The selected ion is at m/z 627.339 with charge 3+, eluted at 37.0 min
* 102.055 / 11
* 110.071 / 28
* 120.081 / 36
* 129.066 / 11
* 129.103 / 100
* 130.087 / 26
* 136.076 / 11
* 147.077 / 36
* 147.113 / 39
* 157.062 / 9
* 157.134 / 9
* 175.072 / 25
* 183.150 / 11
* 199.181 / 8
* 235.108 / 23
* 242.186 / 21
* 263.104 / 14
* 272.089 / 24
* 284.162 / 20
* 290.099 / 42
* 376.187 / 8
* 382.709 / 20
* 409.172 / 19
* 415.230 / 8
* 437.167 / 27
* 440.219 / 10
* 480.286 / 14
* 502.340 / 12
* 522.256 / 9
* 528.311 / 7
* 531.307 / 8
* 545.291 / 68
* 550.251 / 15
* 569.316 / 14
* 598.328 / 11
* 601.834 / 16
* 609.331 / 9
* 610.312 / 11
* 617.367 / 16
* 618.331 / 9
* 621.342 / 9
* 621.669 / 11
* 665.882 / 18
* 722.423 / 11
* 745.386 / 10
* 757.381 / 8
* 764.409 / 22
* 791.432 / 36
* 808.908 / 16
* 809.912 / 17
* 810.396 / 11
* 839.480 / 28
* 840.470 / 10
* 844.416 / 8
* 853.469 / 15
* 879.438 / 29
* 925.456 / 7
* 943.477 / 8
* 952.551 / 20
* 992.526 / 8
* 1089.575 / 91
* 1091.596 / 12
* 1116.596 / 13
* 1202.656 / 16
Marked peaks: {"y1": 147.113, "y4": 480.286, "y6": 764.409, "y6²⁺": 382.709, "y7": 879.438, "y7²⁺": 440.219, "y8": 992.526, "y9": 1089.575, "y9²⁺": 545.291, "y10": 1202.656, "y10²⁺": 601.834, "y11²⁺": 665.882, "y12²⁺": 722.423, "y14²⁺": 853.469, "y14³⁺": 569.316, "y15³⁺": 598.328, "b2": 175.072, "b3": 290.099, "b4": 437.167, "b5": 550.251, "b7": 791.432, "b10": 1116.596, "y1-H2O": 129.103, "y1-NH3": 130.087, "b2-H2O": 157.062, "b3-H2O": 272.089, "b11-H2O²⁺": 618.331, "b14-H2O²⁺": 808.908, "a2": 147.077, "a4": 409.172, "a5": 522.256, "parent-NH3³⁺": 621.669, "internal FS": 235.108, "internal IK": 242.186, "internal DF": 263.104, "internal DFI": 376.187, "internal FIKI": 502.340, "immonium H": 110.071, "immonium F": 120.081}
Best candidate: SSDFIKIPIDHFFSVK
Estimated confidence: 99%
Next best: n/a
Calculated mass: 1878.9880 Da
Bond coverage: 12 of 15
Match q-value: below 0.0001
Species: Methanococcus maripaludis
Neutral mass: 1878.995 Da

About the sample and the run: Species listed for the study: Nitratidesulfovibrio vulgaris str. Hildenborough and Methanococcus maripaludis S2. Conditions of this sample: treatment: monoculture; material: whole cells; medium: CCMA medium, anaerobic, 37 °C; time: stationary phase. Protein cleavage by trypsin. The spectra come from Orbitrap Exploris 480, and fragmentation was by HCD.